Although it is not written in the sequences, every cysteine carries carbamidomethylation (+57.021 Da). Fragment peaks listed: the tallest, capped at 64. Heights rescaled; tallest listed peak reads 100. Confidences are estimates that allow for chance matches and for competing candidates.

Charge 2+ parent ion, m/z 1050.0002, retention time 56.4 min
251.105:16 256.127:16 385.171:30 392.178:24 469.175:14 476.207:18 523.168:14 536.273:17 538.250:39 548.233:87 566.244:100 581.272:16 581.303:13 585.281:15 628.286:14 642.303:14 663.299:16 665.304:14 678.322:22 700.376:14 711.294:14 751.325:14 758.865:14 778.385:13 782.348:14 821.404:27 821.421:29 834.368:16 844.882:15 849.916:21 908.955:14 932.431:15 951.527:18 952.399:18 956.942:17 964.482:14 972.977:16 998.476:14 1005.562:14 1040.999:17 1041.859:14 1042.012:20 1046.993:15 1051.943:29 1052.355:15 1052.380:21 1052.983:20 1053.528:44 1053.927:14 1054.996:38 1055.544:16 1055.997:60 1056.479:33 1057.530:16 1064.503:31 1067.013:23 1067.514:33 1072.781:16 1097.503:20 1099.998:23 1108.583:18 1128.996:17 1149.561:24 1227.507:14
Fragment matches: 821.42 [y6], 1149.56 [y10], 566.24 [b5], 663.30 [b6], 538.25 [y9-NH3^2], 758.87 [y14-NH3^2], 385.17 [b4-H2O], 548.23 [b5-H2O], 932.43 [b9-H2O], 1041.00 [precursor-H2O^2]
Possible identities:
1. EVSSYPSTVGAEAQEEFLR (confidence 60%)
Observed mass: 2097.986 Da

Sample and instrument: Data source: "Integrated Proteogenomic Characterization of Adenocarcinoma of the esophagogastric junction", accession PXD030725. Source species: Homo sapiens. Protein digestion was performed with trypsin. Data were collected on autoflex.